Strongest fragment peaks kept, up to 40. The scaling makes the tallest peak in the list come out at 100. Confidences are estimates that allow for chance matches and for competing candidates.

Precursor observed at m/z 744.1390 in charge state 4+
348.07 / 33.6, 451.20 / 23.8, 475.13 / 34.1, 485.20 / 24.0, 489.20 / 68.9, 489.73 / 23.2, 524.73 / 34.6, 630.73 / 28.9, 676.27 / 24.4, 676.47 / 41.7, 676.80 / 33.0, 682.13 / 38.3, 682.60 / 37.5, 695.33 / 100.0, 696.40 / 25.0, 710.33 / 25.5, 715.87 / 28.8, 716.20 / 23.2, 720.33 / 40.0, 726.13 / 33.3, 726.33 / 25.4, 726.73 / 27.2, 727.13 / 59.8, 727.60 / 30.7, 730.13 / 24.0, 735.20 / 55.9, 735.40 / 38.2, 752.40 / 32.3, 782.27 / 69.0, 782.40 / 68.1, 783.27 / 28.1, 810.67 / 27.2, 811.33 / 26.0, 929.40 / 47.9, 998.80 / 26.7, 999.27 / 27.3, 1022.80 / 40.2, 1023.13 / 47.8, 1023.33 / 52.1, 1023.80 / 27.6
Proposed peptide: [TMTpro]-GLPYK[Glutaryl]ATENDIYNFFSPLNPVR (40%)
Annotated peaks: 475.13 is b2; 485.20 is y4; 489.20 is b5++; 524.73 is b6++; 695.33 is y6; 696.40 is y6 isotope; 735.20 is b4; 782.27 is y7; 810.67 is b11++; 929.40 is y8; 999.27 is y17++; 1023.33 is b14++

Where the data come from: Derived from Homo sapiens. Proteins were proteolysed with trypsin. The spectra come from Orbitrap Fusion Lumos, and fragmentation was by CID. Low-resolution MS/MS; allow 0.5 m/z on fragment masses.